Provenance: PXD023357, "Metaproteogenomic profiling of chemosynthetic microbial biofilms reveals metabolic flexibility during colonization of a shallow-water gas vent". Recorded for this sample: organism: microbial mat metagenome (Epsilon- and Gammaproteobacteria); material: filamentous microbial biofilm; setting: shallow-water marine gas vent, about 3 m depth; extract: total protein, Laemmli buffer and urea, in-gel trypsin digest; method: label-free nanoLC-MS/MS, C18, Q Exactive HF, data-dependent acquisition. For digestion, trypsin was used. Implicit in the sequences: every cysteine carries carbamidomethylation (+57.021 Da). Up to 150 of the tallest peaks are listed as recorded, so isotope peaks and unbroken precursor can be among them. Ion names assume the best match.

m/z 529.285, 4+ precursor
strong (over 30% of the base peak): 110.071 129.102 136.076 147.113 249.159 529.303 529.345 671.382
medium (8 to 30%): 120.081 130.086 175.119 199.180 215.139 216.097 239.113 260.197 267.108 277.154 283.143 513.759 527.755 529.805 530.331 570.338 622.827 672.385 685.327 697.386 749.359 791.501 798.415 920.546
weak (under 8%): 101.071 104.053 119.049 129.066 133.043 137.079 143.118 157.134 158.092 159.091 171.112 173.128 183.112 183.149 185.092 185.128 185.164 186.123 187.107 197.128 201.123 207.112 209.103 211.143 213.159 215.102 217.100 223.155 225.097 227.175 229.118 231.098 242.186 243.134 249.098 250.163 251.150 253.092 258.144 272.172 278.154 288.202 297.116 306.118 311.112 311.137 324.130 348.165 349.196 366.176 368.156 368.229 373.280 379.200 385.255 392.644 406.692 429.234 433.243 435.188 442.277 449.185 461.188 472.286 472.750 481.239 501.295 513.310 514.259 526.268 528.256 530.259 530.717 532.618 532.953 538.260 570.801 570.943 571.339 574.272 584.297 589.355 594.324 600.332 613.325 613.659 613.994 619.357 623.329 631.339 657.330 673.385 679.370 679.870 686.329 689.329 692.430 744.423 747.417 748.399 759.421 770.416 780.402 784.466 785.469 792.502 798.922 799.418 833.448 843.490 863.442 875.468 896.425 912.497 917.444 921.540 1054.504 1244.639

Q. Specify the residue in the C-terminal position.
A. Arginine [R].

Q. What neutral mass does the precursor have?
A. 2113.111 Da, where the mass equals 4 times (m/z − 1.00728).

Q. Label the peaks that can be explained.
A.
* 175.119 = y1 +R
* 288.202 = y2 +L
* 385.255 = y3 +P
* 442.277 = y4 +G
* 513.310 = y5 +A
* 570.338 = y6 +G
* 671.382 = y7 +T
* 784.466 = y8 +I
* 1244.639 = y12
* 622.827 = y12²⁺
* 679.370 = y13²⁺ +I
* 798.415 = y15²⁺ +TH
* 532.618 = y15³⁺
* 613.325 = y17³⁺ +LE
* 277.154 = b2 +YL
* 379.200 = b6²⁺
* 158.092 = y1-NH3
* 368.229 = y3-NH3
* 249.159 = a2
* 324.130 = internal HAD
* 366.176 = internal DHI
* 368.156 = internal ETH
* 461.188 = internal HADH
* 481.239 = internal LETH
* 110.071 = imm(H)
* 136.076 = imm(Y)
* 137.079 = imm(Y)+i
* 250.163 = a2+i
* 532.953 = y15³⁺+i
* 571.339 = y6+i
* 613.659 = y17³⁺+i
* 613.994 = y17³⁺+2i
* 623.329 = y12²⁺+i
* 672.385 = y7+i
* 673.385 = y7+2i
* 679.870 = y13²⁺+i
* 785.469 = y8+i
* 798.922 = y15²⁺+i
* 799.418 = y15²⁺+2i

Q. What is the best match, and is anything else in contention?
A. {"YLLETHIHADHITGAGPLR": "99%"}

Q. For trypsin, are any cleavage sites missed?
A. It has none.

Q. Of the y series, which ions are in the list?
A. y1, y2, y3, y4, y5, y6, y7, y8, y12, y13, y15 and y17.

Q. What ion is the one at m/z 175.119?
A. The ion y1 gives the peak at m/z 175.119; it corresponds to the last residue (R), charge 1+.